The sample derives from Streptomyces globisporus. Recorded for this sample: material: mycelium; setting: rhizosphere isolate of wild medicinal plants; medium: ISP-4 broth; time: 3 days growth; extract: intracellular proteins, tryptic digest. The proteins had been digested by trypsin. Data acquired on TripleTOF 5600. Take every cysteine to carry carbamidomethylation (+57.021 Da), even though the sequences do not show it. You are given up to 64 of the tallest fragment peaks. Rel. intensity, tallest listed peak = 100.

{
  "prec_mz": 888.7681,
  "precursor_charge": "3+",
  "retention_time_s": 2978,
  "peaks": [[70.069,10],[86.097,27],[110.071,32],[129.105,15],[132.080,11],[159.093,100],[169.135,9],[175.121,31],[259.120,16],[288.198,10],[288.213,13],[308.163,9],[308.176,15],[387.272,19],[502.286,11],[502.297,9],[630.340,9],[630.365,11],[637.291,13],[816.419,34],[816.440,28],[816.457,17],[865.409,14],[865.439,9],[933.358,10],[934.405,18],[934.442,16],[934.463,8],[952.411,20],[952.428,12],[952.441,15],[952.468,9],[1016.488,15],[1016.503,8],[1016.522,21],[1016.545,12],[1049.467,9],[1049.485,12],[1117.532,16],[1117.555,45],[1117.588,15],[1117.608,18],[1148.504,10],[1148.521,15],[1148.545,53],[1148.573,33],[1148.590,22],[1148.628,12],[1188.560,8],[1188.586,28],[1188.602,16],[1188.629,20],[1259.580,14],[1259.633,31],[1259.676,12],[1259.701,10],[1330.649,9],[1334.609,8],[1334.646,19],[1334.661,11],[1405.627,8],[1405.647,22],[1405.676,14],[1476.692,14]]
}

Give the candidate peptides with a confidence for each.
#1 AVHVDDLDSPVWAAATEAWQDVIR: 99%

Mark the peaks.
175.121 y1+, 288.198 y2+, 387.272 y3+, 502.297 y4+, 630.365 y5+, 816.440 y6+, 1016.522 y8+, 1117.555 y9+, 1188.602 y10+, 1259.633 y11+, 1330.649 y12+, 308.176 b3+, 637.291 b6+, 865.409 b8+, 952.441 b9+, 1049.485 b10+, 1148.545 b11+, 1334.646 b12+, 1405.676 b13+, 1476.692 b14+, 934.442 b9-H2O+, 86.097 immonium L/I, 110.071 immonium H, 159.093 immonium W

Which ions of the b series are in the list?
b3, b6, b8, b9, b10, b11, b12, b13 and b14.

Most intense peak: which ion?
Peak at m/z 159.093, assigned immonium W: the immonium ion of tryptophan.